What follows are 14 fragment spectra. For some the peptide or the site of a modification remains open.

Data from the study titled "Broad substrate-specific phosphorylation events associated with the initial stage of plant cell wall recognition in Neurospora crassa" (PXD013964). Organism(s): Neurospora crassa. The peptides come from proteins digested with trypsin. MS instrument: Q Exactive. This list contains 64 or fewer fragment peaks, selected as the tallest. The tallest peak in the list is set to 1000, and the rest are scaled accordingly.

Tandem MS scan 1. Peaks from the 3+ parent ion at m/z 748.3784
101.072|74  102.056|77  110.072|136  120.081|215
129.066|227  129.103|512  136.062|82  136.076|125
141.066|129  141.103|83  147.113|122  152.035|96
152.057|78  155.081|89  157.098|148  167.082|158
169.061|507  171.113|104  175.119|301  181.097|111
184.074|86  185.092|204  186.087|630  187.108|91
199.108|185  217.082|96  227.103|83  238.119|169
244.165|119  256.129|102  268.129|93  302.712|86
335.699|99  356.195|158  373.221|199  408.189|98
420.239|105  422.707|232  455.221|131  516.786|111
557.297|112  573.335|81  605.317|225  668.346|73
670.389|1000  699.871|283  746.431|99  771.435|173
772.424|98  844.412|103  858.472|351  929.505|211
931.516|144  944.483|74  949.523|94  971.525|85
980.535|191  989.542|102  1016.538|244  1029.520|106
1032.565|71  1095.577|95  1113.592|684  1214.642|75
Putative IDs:
  GQPPRS[+79.9663]PTKTPSASTPSLPTR | probable, 85%
  GQPPRSPTKT[+79.9663]PSASTPSLPTR | unlikely, 10%
The doubt is over which residue is modified.
Neutral mass: 2242.113 Da
Assigned peaks under the best match:
- 175.12: y1
- 373.22: y3
- 573.34: y5
- 670.39: y6
- 335.70: y6^2
- 771.44: y7
- 858.47: y8
- 929.51: y9
- 1016.54: y10
- 1113.59: y11
- 557.30: y11^2
- 1214.64: y12
- 1029.52: y19^2
- 186.09: b2
- 356.20: y3-17
- 1095.58: y11-18
- 980.54: y19-98^2
- 169.06: b2-17
- 605.32: b6-98
- 931.52: b9-98
- 1032.57: b10-98
- 516.79: b10-98^2
- 157.10: int. PS-28
- 167.08: int. PS-18
- 171.11: int. PT-28
- 181.10: int. PT-18
- 185.09: int. PS
- 199.11: int. PT
- 238.12: int. PSA-18
- 256.13: int. PSA
- 101.07: Q immonium

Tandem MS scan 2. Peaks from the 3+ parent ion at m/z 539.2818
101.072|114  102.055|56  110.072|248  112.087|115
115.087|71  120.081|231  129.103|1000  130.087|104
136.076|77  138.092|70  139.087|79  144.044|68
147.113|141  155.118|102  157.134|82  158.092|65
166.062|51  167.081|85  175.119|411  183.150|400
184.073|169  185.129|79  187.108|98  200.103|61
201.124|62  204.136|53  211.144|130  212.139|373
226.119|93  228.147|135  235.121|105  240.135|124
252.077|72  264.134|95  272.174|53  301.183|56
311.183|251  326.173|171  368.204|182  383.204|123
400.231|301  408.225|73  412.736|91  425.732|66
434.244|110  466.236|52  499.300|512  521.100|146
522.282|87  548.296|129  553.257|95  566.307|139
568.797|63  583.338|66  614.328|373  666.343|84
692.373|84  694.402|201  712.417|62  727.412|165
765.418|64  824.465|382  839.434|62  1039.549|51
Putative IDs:
  RAT[+79.9663]GPTKPLDVPQR | probable, 85%
  RATGPT[+79.9663]KPLDVPQR | unlikely, 10%
The doubt is over which residue is modified.
Neutral mass: 1614.824 Da
Assigned peaks under the best match:
- 175.12: y1
- 400.23: y3
- 499.30: y4
- 614.33: y5
- 727.41: y6
- 824.47: y7
- 412.74: y7^2
- 228.15: b2
- 158.09: y1-17
- 383.20: y3-17
- 311.18: b3-98
- 368.20: b4-98
- 566.31: b6-98
- 694.40: b7-98
- 326.17: int. PLD
- 101.07: Q immonium
- 112.09: R-17 immonium

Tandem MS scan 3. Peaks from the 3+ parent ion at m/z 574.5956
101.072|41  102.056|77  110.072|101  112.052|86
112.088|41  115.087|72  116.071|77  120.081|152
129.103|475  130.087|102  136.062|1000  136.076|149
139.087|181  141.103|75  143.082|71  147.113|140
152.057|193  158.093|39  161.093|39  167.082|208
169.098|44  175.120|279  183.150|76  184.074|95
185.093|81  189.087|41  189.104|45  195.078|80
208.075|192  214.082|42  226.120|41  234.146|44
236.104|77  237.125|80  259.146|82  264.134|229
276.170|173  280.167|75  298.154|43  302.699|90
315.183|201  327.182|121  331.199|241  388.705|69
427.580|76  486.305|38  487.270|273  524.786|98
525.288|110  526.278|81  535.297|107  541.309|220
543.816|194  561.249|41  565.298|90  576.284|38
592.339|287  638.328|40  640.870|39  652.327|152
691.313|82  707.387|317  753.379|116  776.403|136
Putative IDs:
  STTS[+79.9663]RDQLTSTTTSR | possible, 40%
  STT[+79.9663]SRDQLTSTTTSR | unlikely, 25%
  S[+79.9663]TTSRDQLTSTTTSR | unlikely, 10%
  ST[+79.9663]TSRDQLTSTTTSR | unlikely, 5%
  other | unlikely, 20%
The doubt is over which residue is modified.
Neutral mass: 1720.765 Da
Assigned peaks under the best match:
- 175.12: y1
- 565.30: y5
- 652.33: y6
- 753.38: y7
- 189.09: b2
- 158.09: y1-17
- 161.09: a2
- 101.07: Q immonium
- 112.09: R-17 immonium

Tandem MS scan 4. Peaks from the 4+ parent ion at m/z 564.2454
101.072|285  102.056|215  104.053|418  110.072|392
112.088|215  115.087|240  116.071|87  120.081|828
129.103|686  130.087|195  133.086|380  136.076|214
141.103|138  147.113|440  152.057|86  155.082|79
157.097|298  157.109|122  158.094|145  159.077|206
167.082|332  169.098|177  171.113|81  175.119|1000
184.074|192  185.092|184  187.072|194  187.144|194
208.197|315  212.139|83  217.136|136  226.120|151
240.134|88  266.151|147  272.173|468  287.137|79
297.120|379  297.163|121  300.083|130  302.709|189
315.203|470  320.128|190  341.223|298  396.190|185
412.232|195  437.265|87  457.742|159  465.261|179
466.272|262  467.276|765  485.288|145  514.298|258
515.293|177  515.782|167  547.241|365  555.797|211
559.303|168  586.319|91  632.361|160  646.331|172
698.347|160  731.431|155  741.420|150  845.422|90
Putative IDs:
  IGADAVGEAADS[+79.9663]DVDMAEAAPAK | possible, 60%
  other | possible, 40%
Neutral mass: 2252.952 Da
Assigned peaks:
- 147.11: y1
- 315.20: y3
- 586.32: y6
- 171.11: b2
- 129.10: y1-18
- 130.09: y1-17
- 102.06: E immonium
- 104.05: M immonium

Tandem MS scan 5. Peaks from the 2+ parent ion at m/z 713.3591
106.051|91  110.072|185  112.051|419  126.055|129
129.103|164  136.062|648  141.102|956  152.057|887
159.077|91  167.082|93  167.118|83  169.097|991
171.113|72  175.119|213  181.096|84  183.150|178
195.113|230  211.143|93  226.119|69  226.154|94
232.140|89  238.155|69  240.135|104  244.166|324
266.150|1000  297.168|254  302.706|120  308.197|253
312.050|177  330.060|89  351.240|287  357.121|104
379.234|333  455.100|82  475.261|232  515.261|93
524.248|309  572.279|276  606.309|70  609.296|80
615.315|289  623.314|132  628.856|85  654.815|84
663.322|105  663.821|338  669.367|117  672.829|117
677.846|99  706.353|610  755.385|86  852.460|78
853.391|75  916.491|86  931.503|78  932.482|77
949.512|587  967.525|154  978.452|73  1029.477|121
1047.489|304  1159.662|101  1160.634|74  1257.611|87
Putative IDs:
  APPLPPTQAQT[+79.9663]PK | probable, 95%
Neutral mass: 1424.704 Da
Assigned peaks:
- 244.17: y2
- 853.39: y7
- 1047.49: y9
- 524.25: y9^2
- 677.85: y12^2
- 169.10: b2
- 266.15: b3
- 379.23: b4
- 129.10: y1-18
- 226.15: y2-18
- 852.46: y8-98
- 949.51: y9-98
- 1029.48: y9-18
- 475.26: y9-98^2
- 572.28: y10-17^2
- 628.86: y12-98^2
- 141.10: a2
- 238.16: a3
- 351.24: a4
- 167.12: int. PP-28
- 183.15: int. PL-28
- 195.11: int. PP
- 211.14: int. PL
- 308.20: int. PPL
- 623.31: int. PPTQAQ

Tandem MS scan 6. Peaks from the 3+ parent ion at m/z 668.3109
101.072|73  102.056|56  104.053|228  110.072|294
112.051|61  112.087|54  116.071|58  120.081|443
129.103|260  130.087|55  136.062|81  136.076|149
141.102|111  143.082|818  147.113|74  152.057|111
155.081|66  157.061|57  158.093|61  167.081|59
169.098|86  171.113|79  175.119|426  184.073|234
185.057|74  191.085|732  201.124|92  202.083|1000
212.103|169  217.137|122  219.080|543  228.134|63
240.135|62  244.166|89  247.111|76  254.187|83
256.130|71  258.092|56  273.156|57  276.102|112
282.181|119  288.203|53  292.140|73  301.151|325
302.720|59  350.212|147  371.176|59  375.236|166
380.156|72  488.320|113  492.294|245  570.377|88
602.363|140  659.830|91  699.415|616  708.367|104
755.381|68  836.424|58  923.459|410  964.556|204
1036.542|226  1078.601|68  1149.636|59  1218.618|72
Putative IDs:
  SMLGMSMANTS[+79.9663]LPNISLR | possible, 45%
  SMLGMSMANT[+79.9663]SLPNISLR | unlikely, 30%
  SMLGMS[+79.9663]MANTSLPNISLR | unlikely, 15%
The doubt is over which residue is modified.
Neutral mass: 2001.911 Da
Assigned peaks under the best match:
- 175.12: y1
- 288.20: y2
- 375.24: y3
- 488.32: y4
- 602.36: y5
- 699.42: y6
- 350.21: y6^2
- 219.08: b2
- 158.09: y1-17
- 371.18: b4-18
- 191.09: a2
- 258.09: int. GMS-18
- 276.10: int. GMS
- 104.05: M immonium
- 112.09: R-17 immonium

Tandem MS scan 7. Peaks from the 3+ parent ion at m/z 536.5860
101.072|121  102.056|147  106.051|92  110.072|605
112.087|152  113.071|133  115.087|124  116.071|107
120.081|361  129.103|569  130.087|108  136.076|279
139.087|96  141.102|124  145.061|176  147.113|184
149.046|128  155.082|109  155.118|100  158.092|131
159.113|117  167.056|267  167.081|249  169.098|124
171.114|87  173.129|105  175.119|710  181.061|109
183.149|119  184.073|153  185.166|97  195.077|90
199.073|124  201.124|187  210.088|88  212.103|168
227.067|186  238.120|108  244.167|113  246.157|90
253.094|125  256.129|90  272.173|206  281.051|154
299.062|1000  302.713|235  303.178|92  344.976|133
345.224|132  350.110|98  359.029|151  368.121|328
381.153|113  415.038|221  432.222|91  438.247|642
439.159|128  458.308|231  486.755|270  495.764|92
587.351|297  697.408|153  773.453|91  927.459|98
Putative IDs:
  SSHS[+79.9663]PSTASVELVAR | likely, 65%
  S[+79.9663]SHSPSTASVELVAR | unlikely, 10%
  SSHSPS[+79.9663]TASVELVAR | unlikely, 10%
  SS[+79.9663]HSPSTASVELVAR | unlikely, 5%
The doubt is over which residue is modified.
Neutral mass: 1606.736 Da
Assigned peaks under the best match:
- 175.12: y1
- 246.16: y2
- 345.22: y3
- 458.31: y4
- 587.35: y5
- 773.45: y7
- 158.09: y1-17
- 381.15: b4-98
- 102.06: E immonium
- 110.07: H immonium
- 112.09: R-17 immonium

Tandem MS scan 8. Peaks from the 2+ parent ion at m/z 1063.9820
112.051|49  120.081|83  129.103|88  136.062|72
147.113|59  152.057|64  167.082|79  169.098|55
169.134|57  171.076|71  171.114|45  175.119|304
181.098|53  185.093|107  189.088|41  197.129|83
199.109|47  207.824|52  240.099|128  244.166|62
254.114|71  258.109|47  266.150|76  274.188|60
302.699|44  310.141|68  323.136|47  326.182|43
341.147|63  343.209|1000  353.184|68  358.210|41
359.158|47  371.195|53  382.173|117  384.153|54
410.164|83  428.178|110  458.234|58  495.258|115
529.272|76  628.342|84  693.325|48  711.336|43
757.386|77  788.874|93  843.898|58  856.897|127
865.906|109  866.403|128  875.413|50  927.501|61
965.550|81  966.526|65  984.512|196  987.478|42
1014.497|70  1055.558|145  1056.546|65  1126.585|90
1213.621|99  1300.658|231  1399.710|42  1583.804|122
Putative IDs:
  STSTS[+79.9663]PSVSSAAGGLEVADPAR | possible, 50%
  STS[+79.9663]TSPSVSSAAGGLEVADPAR | unlikely, 30%
  S[+79.9663]TSTSPSVSSAAGGLEVADPAR | unlikely, 5%
  STST[+79.9663]SPSVSSAAGGLEVADPAR | unlikely, 5%
The doubt is over which residue is modified.
Neutral mass: 2125.949 Da
Assigned peaks under the best match:
- 175.12: y1
- 343.21: y3
- 458.23: y4
- 529.27: y5
- 628.34: y6
- 757.39: y7
- 927.50: y9
- 984.51: y10
- 1055.56: y11
- 1126.59: y12
- 1213.62: y13
- 1300.66: y14
- 1399.71: y15
- 1583.80: y17
- 189.09: b2
- 326.18: y3-17
- 171.08: b2-18
- 258.11: b3-18
- 359.16: b4-18
- 167.08: int. PS-18
- 169.10: int. PA
- 171.11: int. GL
- 185.09: int. PS
- 371.20: int. PSVS

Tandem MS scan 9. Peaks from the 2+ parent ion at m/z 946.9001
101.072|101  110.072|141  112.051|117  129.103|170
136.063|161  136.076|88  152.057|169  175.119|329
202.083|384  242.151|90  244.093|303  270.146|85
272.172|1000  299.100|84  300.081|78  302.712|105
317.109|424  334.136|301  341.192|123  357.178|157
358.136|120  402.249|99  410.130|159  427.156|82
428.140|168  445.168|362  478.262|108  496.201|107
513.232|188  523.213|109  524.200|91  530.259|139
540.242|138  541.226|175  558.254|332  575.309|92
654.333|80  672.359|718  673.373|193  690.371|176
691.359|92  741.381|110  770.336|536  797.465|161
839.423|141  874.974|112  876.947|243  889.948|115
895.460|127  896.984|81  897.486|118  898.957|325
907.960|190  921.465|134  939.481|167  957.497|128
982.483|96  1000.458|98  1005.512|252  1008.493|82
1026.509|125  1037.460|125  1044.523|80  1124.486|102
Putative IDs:
  SNDQLLS[+79.9663]PTSPPHS[+79.9663]PR | likely, 65%
  SNDQLLSPTS[+79.9663]PPHS[+79.9663]PR | unlikely, 35%
The doubt is over which residue is modified.
Neutral mass: 1891.786 Da
Assigned peaks under the best match:
- 175.12: y1
- 272.17: y2
- 770.34: y6
- 202.08: b2
- 317.11: b3
- 445.17: b4
- 558.25: b5
- 341.19: y3-98
- 575.31: y5-98
- 672.36: y6-98
- 957.50: y9-98
- 1037.46: y9-18
- 1124.49: y10-98
- 299.10: b3-18
- 300.08: b3-17
- 427.16: b4-18
- 428.14: b4-17
- 540.24: b5-18
- 541.23: b5-17
- 530.26: a5
- 242.15: int. QL
- 244.09: int. DQ
- 357.18: int. DQL
- 358.14: int. NDQ
- 101.07: Q immonium
- 110.07: H immonium

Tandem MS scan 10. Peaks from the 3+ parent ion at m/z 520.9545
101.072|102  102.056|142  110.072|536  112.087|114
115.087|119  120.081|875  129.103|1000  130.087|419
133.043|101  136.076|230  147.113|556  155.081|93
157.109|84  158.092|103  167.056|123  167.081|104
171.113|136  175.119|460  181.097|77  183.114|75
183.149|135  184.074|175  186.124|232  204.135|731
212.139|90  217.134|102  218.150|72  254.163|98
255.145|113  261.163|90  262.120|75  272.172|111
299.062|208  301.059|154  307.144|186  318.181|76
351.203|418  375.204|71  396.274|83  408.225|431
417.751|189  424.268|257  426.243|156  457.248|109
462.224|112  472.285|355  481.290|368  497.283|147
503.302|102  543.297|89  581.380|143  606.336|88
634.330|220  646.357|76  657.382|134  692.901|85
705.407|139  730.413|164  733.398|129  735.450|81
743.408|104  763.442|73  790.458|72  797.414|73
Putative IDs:
  RGPLPPAEPTEQIR | probable, 90%
Neutral mass: 1559.842 Da
Assigned peaks:
- 175.12: y1
- 646.36: y5
- 743.41: y6
- 424.27: b4
- 261.16: b5^2
- 157.11: y1-18
- 158.09: y1-17
- 503.30: b5-18
- 396.27: a4
- 101.07: Q immonium
- 102.06: E immonium
- 112.09: R-17 immonium

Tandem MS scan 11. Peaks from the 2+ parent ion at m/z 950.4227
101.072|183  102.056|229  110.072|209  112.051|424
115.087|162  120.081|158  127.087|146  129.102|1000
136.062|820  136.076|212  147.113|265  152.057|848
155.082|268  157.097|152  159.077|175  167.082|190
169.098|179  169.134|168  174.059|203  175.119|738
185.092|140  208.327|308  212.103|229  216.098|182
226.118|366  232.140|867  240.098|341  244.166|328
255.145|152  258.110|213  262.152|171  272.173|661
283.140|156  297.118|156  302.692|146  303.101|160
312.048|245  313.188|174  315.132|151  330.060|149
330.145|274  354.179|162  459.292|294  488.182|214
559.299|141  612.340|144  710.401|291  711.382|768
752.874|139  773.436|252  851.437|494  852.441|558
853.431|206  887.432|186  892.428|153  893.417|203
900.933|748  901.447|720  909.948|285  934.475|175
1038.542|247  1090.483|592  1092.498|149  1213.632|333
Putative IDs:
  [+42.0106]-MEQGTPS[+79.9663]ITGSETPSKK | possible, 50%
  [+42.0106]-MEQGT[+79.9663]PSITGSETPSKK | unlikely, 15%
  [+42.0106]-MEQGTPSITGSET[+79.9663]PSKK | unlikely, 15%
  other | unlikely, 20%
The doubt is over which residue is modified.
Neutral mass: 1898.831 Da
Assigned peaks under the best match:
- 147.11: y1
- 459.29: y4
- 934.48: y9
- 174.06: b1
- 303.10: b2
- 488.18: b4
- 129.10: y1-18
- 1213.63: y12-98
- 101.07: Q immonium
- 102.06: E immonium

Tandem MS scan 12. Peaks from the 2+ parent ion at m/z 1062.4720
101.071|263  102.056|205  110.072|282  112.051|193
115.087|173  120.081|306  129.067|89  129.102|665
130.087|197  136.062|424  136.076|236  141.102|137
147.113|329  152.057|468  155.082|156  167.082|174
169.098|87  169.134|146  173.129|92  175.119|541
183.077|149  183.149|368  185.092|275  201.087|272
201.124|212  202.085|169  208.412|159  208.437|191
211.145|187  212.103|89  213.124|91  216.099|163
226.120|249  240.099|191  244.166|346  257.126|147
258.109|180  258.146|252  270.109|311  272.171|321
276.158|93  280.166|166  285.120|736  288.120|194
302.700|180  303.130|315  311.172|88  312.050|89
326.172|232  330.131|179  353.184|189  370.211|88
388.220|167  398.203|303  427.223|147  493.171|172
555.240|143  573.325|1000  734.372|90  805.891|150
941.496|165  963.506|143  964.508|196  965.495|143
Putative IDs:
  SGGTLPLDNDDGS[+79.9663]LEPSIEK | probable, 90%
Neutral mass: 2122.929 Da
Assigned peaks:
- 147.11: y1
- 276.16: y2
- 573.33: y5
- 202.09: b3
- 303.13: b4
- 129.10: y1-18
- 130.09: y1-17
- 258.15: y2-18
- 941.50: y9-98
- 285.12: b4-18
- 398.20: b5-18
- 216.10: int. GGT
- 326.17: int. PLD
- 555.24: int. PLDND
- 102.06: E immonium

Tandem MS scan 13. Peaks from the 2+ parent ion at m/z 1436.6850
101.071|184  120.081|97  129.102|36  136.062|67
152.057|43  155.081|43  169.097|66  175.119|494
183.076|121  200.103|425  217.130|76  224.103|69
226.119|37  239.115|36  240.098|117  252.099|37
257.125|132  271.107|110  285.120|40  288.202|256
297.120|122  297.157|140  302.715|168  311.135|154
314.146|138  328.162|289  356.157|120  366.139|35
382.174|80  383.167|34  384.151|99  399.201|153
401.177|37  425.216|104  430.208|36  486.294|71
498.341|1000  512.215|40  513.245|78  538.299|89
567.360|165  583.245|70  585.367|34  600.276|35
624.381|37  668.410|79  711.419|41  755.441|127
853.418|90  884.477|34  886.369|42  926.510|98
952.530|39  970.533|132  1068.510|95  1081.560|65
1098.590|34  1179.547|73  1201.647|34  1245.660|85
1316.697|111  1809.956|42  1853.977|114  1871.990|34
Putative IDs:
  AQQANSSSFPAQQLAFQSQSTS[+79.9663]PILR | probable, 95%
Neutral mass: 2871.355 Da
Assigned peaks:
- 175.12: y1
- 288.20: y2
- 498.34: y4
- 853.42: y7
- 1068.51: y9
- 200.10: b2
- 328.16: b3
- 399.20: b4
- 513.25: b5
- 600.28: b6
- 567.36: y5-98
- 668.41: y6-98
- 755.44: y7-98
- 970.53: y9-98
- 1098.59: y10-98
- 1179.55: y10-17
- 1245.66: y11-98
- 1316.70: y12-98
- 1853.98: y17-98
- 183.08: b2-17
- 311.14: b3-17
- 382.17: b4-17
- 583.25: b6-17
- 169.10: int. PA
- 257.13: int. QQ
- 297.16: int. PAQ
- 314.15: int. QAN
- 401.18: int. QANS
- 425.22: int. PAQQ
- 538.30: int. PAQQL
- 101.07: Q immonium
- 120.08: F immonium

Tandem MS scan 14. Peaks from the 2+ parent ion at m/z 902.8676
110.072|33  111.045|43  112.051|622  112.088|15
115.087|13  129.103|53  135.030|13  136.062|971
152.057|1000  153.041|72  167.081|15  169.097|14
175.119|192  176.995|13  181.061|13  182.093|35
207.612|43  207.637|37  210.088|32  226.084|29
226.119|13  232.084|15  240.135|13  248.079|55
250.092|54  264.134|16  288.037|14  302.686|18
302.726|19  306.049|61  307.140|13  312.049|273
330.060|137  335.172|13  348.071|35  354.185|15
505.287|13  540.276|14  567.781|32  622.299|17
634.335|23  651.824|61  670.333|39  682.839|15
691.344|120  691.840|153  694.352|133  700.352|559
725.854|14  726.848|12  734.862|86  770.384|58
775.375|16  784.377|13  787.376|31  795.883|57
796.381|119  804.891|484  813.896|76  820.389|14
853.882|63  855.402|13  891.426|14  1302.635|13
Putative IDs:
  S[+79.9663]AS[+79.9663]PPASGVAGEESSRR | confident, 99%
Neutral mass: 1803.721 Da
Assigned peaks:
- 175.12: y1
- 505.29: y4
- 634.34: y5
- 820.39: y7
- 891.43: y8
- 567.78: y11^2
- 1302.64: y13
- 651.82: y13^2
- 700.35: y14^2
- 691.34: y14-18^2
- 691.84: y14-17^2
- 734.86: y15-98^2
- 770.38: y16-98^2
- 853.88: precursor-98^2
- 112.09: R-17 immonium